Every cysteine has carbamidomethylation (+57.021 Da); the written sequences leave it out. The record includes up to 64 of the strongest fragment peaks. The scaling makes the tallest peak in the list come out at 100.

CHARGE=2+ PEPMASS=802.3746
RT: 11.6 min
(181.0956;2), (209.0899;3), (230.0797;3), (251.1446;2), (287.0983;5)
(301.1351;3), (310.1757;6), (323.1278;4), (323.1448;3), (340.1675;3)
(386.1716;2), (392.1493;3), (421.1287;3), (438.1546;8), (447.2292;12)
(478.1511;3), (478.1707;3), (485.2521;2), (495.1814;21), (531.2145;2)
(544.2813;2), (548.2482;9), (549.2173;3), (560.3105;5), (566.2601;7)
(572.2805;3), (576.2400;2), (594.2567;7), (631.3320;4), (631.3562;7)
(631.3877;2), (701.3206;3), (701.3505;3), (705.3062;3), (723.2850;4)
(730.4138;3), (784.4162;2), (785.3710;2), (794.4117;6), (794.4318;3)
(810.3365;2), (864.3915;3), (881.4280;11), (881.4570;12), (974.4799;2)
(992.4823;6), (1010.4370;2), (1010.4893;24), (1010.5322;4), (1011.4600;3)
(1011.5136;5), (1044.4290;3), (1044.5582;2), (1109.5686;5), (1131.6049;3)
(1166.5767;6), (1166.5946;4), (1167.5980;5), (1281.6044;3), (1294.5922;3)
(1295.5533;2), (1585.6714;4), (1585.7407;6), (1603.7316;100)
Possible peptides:
1. (pyro)-QPNDGVESYALHYK [0.99]
Mods: cyclisation to pyroglutamate on the N-terminus | Formula: C72H102N18O24 | Theoretical neutral mass: 1602.7314 Da | Bond coverage: 11 of 13 | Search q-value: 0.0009 | From protein: Lipid A deacylase (YA0595_05750, A0AAW4DVJ1) | Residues: 156-169 | Protein's organism: Pseudomonas syringae
Peak annotations: 181.10 -> a2; 209.09 -> b2; 287.10 -> internal-NDG; 310.18 -> y2; 421.13 -> b4-NH3; 438.15 -> b4; 447.23 -> y3; 478.15 -> b5-NH3; 485.25 -> internal-YALH; 495.18 -> b5; 560.31 -> y4; 576.24 -> b6-H2O; 594.26 -> b6; 631.36 -> y5; 723.29 -> b7; 794.41 -> y6; 810.34 -> b8; 881.46 -> y7; 992.48 -> y8-H2O; 1010.49 -> y8; 1044.43 -> b10; 1109.57 -> y9; 1166.58 -> y10; 1281.60 -> y11; 1294.59 -> b12; 1603.73 -> precursor

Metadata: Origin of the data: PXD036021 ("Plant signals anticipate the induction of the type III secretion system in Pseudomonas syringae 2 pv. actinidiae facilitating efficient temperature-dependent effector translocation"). The sample analysed here came from Pseudomonas syringae. The digest was prepared with trypsin. Data were collected on TripleTOF 5600.